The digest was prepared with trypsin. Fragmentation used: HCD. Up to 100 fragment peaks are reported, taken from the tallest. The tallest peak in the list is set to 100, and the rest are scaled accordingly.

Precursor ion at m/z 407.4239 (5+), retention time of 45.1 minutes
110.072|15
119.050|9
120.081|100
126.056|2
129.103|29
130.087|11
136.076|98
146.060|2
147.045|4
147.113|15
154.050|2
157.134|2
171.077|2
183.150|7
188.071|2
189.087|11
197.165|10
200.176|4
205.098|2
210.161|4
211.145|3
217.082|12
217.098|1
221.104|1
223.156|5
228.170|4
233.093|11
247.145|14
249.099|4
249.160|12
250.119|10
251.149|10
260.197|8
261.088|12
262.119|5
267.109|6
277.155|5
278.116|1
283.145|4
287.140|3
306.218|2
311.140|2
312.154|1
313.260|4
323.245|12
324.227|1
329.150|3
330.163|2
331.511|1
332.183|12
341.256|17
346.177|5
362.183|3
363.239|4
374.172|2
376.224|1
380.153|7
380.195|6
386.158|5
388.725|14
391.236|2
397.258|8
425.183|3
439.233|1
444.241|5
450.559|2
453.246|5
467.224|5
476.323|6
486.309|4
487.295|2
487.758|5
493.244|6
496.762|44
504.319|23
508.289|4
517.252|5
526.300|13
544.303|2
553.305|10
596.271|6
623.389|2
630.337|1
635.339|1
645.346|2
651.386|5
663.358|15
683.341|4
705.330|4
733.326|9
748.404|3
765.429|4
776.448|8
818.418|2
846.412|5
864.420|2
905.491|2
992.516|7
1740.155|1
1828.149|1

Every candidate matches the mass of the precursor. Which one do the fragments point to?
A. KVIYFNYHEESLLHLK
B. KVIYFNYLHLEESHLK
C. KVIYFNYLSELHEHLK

KVIYFNYLSELHEHLK, labeled C.

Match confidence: firm, 99%
Matched peaks: 110.072 immonium H; 120.081 immonium F; 129.103 y1-18; 130.087 y1-17; 136.076 immonium Y; 147.113 y1; 189.087 int. SE-28; 200.176 a2; 210.161 b2-18; 211.145 b2-17; 217.082 int. SE; 223.156 int. LH-28; 228.170 b2; 249.099 int. HE-18; 249.160 int. IY-28; 250.119 int. NY-28; 251.149 int. LH; 260.197 y2; 262.119 int. FN; 267.109 int. HE; 277.155 int. IY; 278.116 int. NY; 283.145 int. YF-28; 311.140 int. YF; 313.260 a3; 323.245 b3-18; 324.227 b3-17; 331.511 y8(3+); 332.183 y5(2+); 341.256 b3; 362.183 int. ELH-18; 376.224 int. VIY; 380.195 int. ELH; 388.725 y6(2+); 397.258 y3; 425.183 int. YFN; 444.241 y7-18(2+); 453.246 y7(2+); 467.224 int. SELH; 476.323 a4; 486.309 b4-18; 487.295 b4-17; 487.758 y8-18(2+); 496.762 y8(2+); 504.319 b4; 508.289 y4-18; 517.252 int. LHEH; 526.300 y4; 544.303 y9-18(2+); 553.305 y9(2+); 623.389 a5; 645.346 y5-18; 651.386 b5; 663.358 y5; 683.341 y11-17(2+); 748.404 b6-17; 765.429 b6; 776.448 y6; 905.491 y7; 992.516 y8